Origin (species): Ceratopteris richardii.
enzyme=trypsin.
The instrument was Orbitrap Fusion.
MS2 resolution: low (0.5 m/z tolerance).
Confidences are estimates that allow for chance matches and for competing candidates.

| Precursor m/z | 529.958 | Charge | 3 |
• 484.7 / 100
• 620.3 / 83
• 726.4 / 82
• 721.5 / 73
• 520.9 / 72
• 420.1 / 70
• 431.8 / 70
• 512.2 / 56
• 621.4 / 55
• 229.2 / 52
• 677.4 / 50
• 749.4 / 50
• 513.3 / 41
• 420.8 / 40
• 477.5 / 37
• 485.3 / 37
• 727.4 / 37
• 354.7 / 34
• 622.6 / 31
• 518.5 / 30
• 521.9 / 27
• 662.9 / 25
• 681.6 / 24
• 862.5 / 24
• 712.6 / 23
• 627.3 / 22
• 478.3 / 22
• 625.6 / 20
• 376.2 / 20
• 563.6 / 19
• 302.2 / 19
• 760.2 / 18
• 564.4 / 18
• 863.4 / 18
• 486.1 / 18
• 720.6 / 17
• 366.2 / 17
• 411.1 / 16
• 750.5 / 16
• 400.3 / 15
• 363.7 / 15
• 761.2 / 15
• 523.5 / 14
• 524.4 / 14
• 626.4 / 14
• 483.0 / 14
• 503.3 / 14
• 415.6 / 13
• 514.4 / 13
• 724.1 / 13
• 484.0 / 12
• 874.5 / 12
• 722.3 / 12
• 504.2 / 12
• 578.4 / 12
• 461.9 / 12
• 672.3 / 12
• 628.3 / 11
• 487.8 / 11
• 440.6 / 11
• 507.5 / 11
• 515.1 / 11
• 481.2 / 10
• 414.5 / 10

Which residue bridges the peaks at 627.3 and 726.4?
Measured gap 99.1 versus residue mass 99.1: a match to valine (V).

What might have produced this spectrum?
HVVFGSVIEGMSVVK (very strong)

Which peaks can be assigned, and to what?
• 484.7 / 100 b9^2
• 620.3 / 83 y6
• 726.4 / 82 b7
• 721.5 / 73 b14^2
• 520.9 / 72 ?
• 420.1 / 70 b8^2
• 431.8 / 70 y8^2
• 512.2 / 56 ?
• 621.4 / 55 ?
• 229.2 / 52 ?
• 677.4 / 50 ?
• 749.4 / 50 y7
• 513.3 / 41 ?
• 420.8 / 40 ?
• 477.5 / 37 ?
• 485.3 / 37 ?
• 727.4 / 37 b7 iso1
• 354.7 / 34 ?
• 622.6 / 31 ?
• 518.5 / 30 ?
• 521.9 / 27 ?
• 662.9 / 25 b13-H2O^2
• 681.6 / 24 ?
• 862.5 / 24 y8
• 712.6 / 23 ?
• 627.3 / 22 b6
• 478.3 / 22 ?
• 625.6 / 20 ?
• 376.2 / 20 ?
• 563.6 / 19 ?
• 302.2 / 19 ?
• 760.2 / 18 ?
• 564.4 / 18 ?
• 863.4 / 18 ?
• 486.1 / 18 ?
• 720.6 / 17 ?
• 366.2 / 17 ?
• 411.1 / 16 ?
• 750.5 / 16 y7 iso1
• 400.3 / 15 ?
• 363.7 / 15 b7^2
• 761.2 / 15 ?
• 523.5 / 14 ?
• 524.4 / 14 ?
• 626.4 / 14 ?
• 483.0 / 14 ?
• 503.3 / 14 ?
• 415.6 / 13 ?
• 514.4 / 13 ?
• 724.1 / 13 ?
• 484.0 / 12 ?
• 874.5 / 12 ?
• 722.3 / 12 ?
• 504.2 / 12 ?
• 578.4 / 12 ?
• 461.9 / 12 ?
• 672.3 / 12 ?
• 628.3 / 11 b6 iso1
• 487.8 / 11 ?
• 440.6 / 11 ?
• 507.5 / 11 ?
• 515.1 / 11 ?
• 481.2 / 10 y9^2
• 414.5 / 10 ?

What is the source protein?
Peptidyl-prolyl cis-trans isomerase (KP509_01G091900, A0A8T2VLW3), residues 133 to 147.

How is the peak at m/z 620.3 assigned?
m/z 620.3 is y6: the last 6 residues (GMSVVK), charge 1+.

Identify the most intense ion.
The peak at m/z 484.7 is b9^2: the first 9 residues (HVVFGSVIE), charge 2+.

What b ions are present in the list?
b6, b7, b8, b9 and b14.